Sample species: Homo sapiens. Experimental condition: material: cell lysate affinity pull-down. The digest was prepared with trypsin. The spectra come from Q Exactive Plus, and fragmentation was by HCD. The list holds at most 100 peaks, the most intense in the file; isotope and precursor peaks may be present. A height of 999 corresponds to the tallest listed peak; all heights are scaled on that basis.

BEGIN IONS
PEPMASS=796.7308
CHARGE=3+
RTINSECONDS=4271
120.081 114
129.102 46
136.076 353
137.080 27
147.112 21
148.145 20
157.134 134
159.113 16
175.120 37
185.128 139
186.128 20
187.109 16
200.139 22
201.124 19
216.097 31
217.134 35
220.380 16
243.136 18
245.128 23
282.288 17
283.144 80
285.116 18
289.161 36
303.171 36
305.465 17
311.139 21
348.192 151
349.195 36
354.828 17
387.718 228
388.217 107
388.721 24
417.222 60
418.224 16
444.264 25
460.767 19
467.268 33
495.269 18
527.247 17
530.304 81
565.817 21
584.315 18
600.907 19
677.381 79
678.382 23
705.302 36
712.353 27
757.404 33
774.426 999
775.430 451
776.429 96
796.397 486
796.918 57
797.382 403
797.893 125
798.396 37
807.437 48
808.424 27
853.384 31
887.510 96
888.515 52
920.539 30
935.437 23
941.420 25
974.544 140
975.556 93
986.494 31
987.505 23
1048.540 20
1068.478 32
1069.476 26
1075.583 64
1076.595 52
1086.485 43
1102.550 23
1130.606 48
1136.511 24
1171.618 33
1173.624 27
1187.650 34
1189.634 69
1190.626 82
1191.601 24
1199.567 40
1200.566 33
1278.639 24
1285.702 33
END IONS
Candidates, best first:
1. ALYFSDSSSQLNTSLPFLQNR | 99%
Formula: C106H162N28O35
Mass error: -2.2 ppm
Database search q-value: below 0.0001
Protein match: Cytoplasmic dynein 2 intermediate chain 1 (DYNC2I1, Q8WVS4)
Protein's organism: Homo sapiens
What each peak is:
immonium F 120.08
immonium Y 136.08
immonium Y iso1 137.08
a2 157.13
y1 175.12
b2 185.13
int(SL) 201.12
int(SQ) 216.10
int(PF-CO) 217.13
int(PF) 245.13
int(YF-CO) 283.14
y2 289.16
int(YF) 311.14
b3 348.19
b3 iso1 349.20
y6++ 387.72
y6++ iso1 388.22
y6++ iso2 388.72
y3 417.22
y3 iso1 418.22
y7++ 444.26
a4 467.27
b4 495.27
y4 530.30
y5 677.38
y5 iso1 678.38
y6-NH3 757.40
y6 774.43
y6 iso1 775.43
y6 iso2 776.43
b8-H2O 853.38
y7 887.51
y7 iso1 888.52
y8 974.54
y8 iso1 975.56
b10-H2O 1068.48
b10-H2O iso1 1069.48
y9 1075.58
y9 iso1 1076.60
b10 1086.49
y19++ 1102.55
y10-H2O 1171.62
y10 1189.63
b11 1199.57
b11 iso1 1200.57
y11-NH3 1285.70